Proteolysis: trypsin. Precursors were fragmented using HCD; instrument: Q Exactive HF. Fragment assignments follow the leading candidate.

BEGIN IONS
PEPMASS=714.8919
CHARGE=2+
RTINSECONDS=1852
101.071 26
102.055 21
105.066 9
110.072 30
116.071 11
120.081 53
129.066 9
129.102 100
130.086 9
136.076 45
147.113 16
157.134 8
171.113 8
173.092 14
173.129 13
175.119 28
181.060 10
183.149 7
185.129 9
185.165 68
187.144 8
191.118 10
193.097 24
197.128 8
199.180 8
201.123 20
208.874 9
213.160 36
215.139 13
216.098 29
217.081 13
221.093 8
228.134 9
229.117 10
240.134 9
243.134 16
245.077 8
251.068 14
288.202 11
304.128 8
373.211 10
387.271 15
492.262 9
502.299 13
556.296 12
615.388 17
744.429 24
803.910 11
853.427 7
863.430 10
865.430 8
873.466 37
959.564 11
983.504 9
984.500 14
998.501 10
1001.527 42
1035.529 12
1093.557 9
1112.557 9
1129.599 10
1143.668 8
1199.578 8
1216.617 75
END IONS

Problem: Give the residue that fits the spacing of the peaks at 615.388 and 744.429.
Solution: That is a gap of 129.041, so it matches glutamate (E) (residue mass 129.043).

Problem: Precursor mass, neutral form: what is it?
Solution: (m/z − 1.00728) × 2 = 1427.769 Da.

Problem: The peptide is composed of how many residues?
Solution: Number of residues: 12.

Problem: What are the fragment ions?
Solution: 175.119 y1 +R, 288.202 y2 +L, 387.271 y3 +V, 502.299 y4 +D, 615.388 y5 +L, 744.429 y6 +E, 873.466 y7 +E, 1001.527 y8 +Q, 1216.617 y10 +SQ, 213.160 b2 +VI, 984.500 y8-NH3, 492.262 y8-H2O 2+, 1112.557 y9-NH3, 556.296 y9-H2O 2+, 1199.578 y10-NH3, 185.165 a2, 101.071 immonium Q, 102.055 immonium E

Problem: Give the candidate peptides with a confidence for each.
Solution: VISQQEELDVLR
How sure: 99%

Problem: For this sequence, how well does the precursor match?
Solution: Compared with the calculated m/z (714.8883), the error amounts to +5.1 ppm.

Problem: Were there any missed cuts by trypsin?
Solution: None.